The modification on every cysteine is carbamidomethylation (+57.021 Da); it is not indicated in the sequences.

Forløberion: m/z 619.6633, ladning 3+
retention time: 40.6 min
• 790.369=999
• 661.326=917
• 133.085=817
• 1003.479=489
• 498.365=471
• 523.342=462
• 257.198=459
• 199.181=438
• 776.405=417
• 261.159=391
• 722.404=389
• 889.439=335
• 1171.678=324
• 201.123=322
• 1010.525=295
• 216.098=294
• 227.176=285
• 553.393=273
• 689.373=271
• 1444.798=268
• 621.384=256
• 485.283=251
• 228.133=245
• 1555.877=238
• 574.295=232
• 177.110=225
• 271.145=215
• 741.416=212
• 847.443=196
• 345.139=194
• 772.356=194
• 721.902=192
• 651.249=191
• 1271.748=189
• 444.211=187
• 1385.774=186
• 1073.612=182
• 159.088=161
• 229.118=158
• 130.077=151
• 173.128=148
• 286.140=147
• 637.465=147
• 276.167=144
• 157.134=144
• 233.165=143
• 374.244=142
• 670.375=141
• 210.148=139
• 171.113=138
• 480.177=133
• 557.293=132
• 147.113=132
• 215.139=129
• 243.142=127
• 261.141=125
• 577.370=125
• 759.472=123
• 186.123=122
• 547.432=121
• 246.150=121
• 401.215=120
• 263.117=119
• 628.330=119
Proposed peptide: SQEVILAINVESGNVER (confident)
Theoretical neutral mass: 1855.9640 Da; Explained intensity: 27%; Bond coverage: 11 of 16; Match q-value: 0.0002; Stretches of unproven order: S1-Q2, G13-R17
Fragment ions: 790.369: y7+; 661.326: y6+; 1003.479: y9+; 889.439: y8+; 216.098: b2+; 574.295: y5+; 741.416: b7+; 345.139: b3+; 772.356: y7-H2O+; 444.211: b4+; 670.375: b6+; 557.293: b5+

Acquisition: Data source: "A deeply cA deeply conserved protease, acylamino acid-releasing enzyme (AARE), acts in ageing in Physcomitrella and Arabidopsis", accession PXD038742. Experimental condition: organism: Physcomitrella patens. Enzyme used for proteolysis: trypsin. Note that the instrument was Q Exactive.